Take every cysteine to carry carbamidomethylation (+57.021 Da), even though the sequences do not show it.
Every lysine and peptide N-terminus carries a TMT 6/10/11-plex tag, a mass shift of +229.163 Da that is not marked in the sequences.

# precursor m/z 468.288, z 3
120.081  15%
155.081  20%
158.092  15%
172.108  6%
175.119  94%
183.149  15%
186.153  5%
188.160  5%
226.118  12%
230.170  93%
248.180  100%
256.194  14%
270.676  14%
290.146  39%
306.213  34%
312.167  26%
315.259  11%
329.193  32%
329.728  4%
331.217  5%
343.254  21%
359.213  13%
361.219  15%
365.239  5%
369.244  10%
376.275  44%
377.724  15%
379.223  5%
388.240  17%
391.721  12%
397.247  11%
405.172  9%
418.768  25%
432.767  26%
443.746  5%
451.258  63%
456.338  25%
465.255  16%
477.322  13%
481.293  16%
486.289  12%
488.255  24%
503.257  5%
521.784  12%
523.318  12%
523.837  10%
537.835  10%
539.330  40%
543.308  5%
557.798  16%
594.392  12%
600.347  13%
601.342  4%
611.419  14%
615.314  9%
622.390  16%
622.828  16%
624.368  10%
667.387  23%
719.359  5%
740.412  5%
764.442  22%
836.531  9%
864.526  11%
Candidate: RPGVPGAPLPGR
Estimated confidence: near certain
Close rivals: none
Modifications: only the fixed ones
Theoretical neutral mass: 1401.8408 Da
Matched intensity: 40%
Bond coverage: 8 of 11
From protein: Disco-interacting protein 2 homolog B (DIP2B, Q9P265)
Position in protein: 683-694
Species: Homo sapiens
Observed mass: 1401.842 Da
Residues whose order the peaks leave open: R1-G3, P10-G11
Peaks accounted for: y(1)-17 = 158.092, y(1) = 175.119, PGA internal = 226.118, intact tag = 230.170, b(3)(2+) = 270.676, y(3)-17 = 312.167, y(3) = 329.193, b(6)-18(2+) = 388.240, b(6)(2+) = 397.247, b(7)(2+) = 432.767, b(8)(2+) = 481.293, b(3)-17 = 523.318, b(9)(2+) = 537.835, y(5) = 539.330, b(4)-17 = 622.390, y(7) = 667.387, y(8) = 764.442, a(7) = 836.531, b(7) = 864.526

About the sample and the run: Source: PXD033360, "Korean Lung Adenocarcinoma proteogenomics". Sample organism: Homo sapiens. Cleavage enzyme: trypsin. These are HCD spectra acquired on Q Exactive.